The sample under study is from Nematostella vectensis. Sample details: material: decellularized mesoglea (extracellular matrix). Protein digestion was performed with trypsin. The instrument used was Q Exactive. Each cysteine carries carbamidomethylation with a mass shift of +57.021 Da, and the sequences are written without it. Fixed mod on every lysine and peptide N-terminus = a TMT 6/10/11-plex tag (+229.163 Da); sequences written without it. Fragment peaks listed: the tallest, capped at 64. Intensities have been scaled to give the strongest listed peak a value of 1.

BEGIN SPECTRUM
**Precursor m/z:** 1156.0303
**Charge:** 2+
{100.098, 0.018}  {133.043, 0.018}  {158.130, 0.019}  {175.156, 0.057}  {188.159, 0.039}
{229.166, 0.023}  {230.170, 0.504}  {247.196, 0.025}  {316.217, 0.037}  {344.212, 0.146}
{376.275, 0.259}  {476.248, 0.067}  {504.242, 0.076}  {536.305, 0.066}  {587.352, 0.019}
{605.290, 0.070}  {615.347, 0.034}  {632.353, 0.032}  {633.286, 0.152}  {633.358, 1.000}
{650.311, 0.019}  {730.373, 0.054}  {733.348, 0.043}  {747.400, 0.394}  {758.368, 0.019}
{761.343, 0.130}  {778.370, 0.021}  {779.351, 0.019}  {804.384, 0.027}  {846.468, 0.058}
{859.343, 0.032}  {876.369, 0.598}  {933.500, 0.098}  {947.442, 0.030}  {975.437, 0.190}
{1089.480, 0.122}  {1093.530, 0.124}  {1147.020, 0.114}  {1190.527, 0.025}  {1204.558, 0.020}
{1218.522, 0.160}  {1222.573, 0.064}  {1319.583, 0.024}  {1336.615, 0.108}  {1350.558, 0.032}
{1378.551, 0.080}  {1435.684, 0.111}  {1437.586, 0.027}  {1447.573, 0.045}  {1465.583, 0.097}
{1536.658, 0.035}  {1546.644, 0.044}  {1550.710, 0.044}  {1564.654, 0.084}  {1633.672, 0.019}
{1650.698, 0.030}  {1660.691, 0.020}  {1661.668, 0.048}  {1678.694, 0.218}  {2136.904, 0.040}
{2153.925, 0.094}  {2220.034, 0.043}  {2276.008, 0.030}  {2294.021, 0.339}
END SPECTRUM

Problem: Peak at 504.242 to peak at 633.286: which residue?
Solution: Between the peaks lies a gap of 129.044, matching glutamate (E), for which the residue mass is 129.043.

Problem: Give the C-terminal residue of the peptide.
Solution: The residue is lysine (K).

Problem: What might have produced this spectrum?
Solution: NCEQDVNECSVNPCK [99%]

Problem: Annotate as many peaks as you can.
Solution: 133.04: imm C(cam) | 230.17: cleaved tag | 316.22: a1 | 344.21: b1 | 376.28: y1 | 476.25: a2 | 504.24: b2 | 536.31: y2 | 605.29: a3 | 615.35: y3-18 | 633.29: b3 | 633.36: y3 | 730.37: y4-17 | 733.35: a4 | 747.40: y4 | 761.34: b4 | 846.47: y5 | 859.34: b5-17 | 876.37: b5 | 933.50: y6 | 947.44: a6 | 975.44: b6 | 1089.48: b7 | 1093.53: y7 | 1147.02: parent-18^2 | 1190.53: a8 | 1204.56: y8-18 | 1218.52: b8 | 1222.57: y8 | 1319.58: y9-17 | 1336.62: y9 | 1350.56: a9 | 1378.55: b9 | 1435.68: y10 | 1437.59: a10 | 1447.57: b10-18 | 1465.58: b10 | 1536.66: a11 | 1546.64: b11-18 | 1550.71: y11 | 1564.65: b11 | 1650.70: a12 | 1660.69: b12-18 | 1661.67: b12-17 | 1678.69: b12